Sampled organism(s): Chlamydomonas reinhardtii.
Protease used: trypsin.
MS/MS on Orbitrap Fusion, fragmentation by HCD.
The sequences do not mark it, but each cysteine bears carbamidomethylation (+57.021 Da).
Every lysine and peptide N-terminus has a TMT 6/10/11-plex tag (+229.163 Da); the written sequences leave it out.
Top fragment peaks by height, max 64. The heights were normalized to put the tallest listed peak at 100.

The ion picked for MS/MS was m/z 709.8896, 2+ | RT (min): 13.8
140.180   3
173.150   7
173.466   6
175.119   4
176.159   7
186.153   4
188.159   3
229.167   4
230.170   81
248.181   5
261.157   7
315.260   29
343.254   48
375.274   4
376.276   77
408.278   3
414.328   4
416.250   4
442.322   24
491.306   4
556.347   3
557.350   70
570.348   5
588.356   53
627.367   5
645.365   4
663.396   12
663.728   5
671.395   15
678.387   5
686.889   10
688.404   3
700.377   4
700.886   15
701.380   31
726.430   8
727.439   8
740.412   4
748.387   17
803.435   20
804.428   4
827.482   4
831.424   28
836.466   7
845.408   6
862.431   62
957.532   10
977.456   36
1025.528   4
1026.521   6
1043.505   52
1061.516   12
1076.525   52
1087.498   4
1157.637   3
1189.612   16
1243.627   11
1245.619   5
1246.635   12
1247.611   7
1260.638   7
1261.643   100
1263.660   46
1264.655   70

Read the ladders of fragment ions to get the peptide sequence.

The precursor ion at m/z 709.8896 carries charge 2+, so its neutral mass is 1417.765 Da.

y fragments, read from the C-terminus, starting with one water and one proton (19.018):
y1 376.276: +357.258 = K(+229.16)
y2 491.306: +115.030 = D
y3 588.356: +97.050 = P
y4 748.387: +160.031 = C(+57.02)
y5 862.431: +114.044 = N
y6 977.456: +115.025 = D
y7 1076.525: +99.069 = V
Beyond the last y ion, up to the whole peptide (MH+): 342.25 = L/I with the terminal +229.16

Stepping through the b ions from the N-terminus, beginning from a proton (1.007):
b1 343.254: +342.247 = L/I with the terminal +229.16
b2 442.322: +99.068 = V
b3 557.350: +115.028 = D
b4 671.395: +114.045 = N
b5 831.424: +160.029 = C(+57.02)
b7 1043.505: +212.081 = possibly D + P (order not shown)
Last b ion to MH+ minus water: 357.26 = K(+229.16)

The matched peptide reads IVDNCPDK and has a calculated mass of 1417.764 Da. The ladders do not distinguish L from I.

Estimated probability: 99%
Peak annotations: y1 = 376.276, y2 = 491.306, y3 = 588.356, y4 = 748.387, y5 = 862.431, y6 = 977.456, y7 = 1076.525, b1 = 343.254, b2 = 442.322, b3 = 557.350, b4 = 671.395, b5 = 831.424, b7 = 1043.505, y3-18 = 570.348, y5-17 = 845.408, a1 = 315.260, a2 = 414.328, a5 = 803.435, parent-18^2 = 700.886, parent-17^2 = 701.380, tag ion = 230.170